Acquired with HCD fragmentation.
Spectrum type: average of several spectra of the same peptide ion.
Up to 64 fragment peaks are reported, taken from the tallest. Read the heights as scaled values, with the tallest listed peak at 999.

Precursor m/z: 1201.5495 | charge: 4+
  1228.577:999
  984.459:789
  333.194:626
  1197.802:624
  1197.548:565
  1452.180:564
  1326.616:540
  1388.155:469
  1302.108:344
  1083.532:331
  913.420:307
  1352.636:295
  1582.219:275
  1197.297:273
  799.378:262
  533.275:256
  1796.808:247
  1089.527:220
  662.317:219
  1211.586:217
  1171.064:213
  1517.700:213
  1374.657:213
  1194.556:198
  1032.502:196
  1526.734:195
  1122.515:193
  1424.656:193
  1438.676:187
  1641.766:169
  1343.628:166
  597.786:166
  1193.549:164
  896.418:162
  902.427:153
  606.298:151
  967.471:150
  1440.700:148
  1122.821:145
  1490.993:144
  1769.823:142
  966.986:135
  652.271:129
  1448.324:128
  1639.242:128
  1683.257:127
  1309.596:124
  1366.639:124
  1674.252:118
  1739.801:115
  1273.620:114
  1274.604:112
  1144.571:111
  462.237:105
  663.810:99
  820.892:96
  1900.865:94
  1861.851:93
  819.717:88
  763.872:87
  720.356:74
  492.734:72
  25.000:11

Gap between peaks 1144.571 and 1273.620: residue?
Observed difference: 129.049. Matching residue: glutamate (E). Residue mass: 129.043.

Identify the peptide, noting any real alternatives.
{"MGEIVTDRLEENFRELMNYDFTAQMENSLDQVANHEAEWK": 0.99}

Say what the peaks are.
333.194 -> y2, 462.237 -> y3, 533.275 -> y4, 662.317 -> y5, 799.378 -> y6, 913.420 -> y7, 984.459 -> y8, 492.734 -> y8++, 1083.532 -> y9, 1211.586 -> y10, 606.298 -> y10++, 1326.616 -> y11, 663.810 -> y11++, 720.356 -> y12++, 1526.734 -> y13, 763.872 -> y13++, 820.892 -> y14++, 1769.823 -> y15, 1900.865 -> y16, 1144.571 -> b10, 1273.620 -> b11, 966.986 -> b16++, 1032.502 -> b17++, 1089.527 -> b18++, 1171.064 -> b19++, 1228.577 -> b20++, 1302.108 -> b21++, 1352.636 -> b22++, 1388.155 -> b23++, 1452.180 -> b24++, 1517.700 -> b25++, 1582.219 -> b26++, 1639.242 -> b27++, 1796.808 -> b30++, 1194.556 -> y10-NH3, 597.786 -> y10-NH3++, 1309.596 -> y11-NH3, 1343.628 -> b22-H2O++, 1674.252 -> b28-NH3++, 1197.297 -> parent-NH3++++, 1197.548 -> parent-NH3++++ M+1, 1197.802 -> parent-NH3++++ M+2, 1274.604 -> b11 M+1

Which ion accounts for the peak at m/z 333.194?
m/z: 333.194 | Ion: y2 | Description: the last 2 residues (WK), charge 1+

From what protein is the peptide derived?
DNA topoisomerase 1 (topA, P06612), residues 522 to 561.

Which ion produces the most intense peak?
That's b20++ at m/z 1228.577, in other words the first 20 residues (MGEIVTDRLEENFRELMNYD), charge 2+.